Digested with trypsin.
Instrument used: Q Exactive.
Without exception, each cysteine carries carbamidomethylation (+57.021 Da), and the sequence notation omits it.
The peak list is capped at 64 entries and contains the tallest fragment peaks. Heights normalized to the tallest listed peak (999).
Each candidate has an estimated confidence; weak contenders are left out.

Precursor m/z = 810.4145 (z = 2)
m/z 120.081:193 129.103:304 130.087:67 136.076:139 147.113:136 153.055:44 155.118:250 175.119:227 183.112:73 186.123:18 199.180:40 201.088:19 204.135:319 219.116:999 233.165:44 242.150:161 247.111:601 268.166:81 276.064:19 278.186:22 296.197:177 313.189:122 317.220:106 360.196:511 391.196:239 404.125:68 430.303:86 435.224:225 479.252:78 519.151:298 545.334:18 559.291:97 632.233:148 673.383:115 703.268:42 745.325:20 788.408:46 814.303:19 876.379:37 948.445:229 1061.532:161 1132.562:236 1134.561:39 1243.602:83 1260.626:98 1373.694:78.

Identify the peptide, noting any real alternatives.
1. M(+15.99)VLQAICDQDLIGK 90%

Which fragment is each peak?
y1 147.113
y2 204.135
y3 317.220
y4 430.303
y5 545.334
y6 673.383
y7 788.408
y8 948.445
y9 1061.532
y10 1132.562
y11 1260.626
y12 1373.694
b2 247.111
b3 360.196
b5 559.291
y1-H2O 129.103
y1-NH3 130.087
y2-H2O 186.123
y11-NH3 1243.602
b2-CH4SO 183.112
b3-CH4SO 296.197
a2 219.116
int. LQ 242.150
int. CD 276.064
int. LQA 313.189
int. CDQ 404.125
int. CDQD 519.151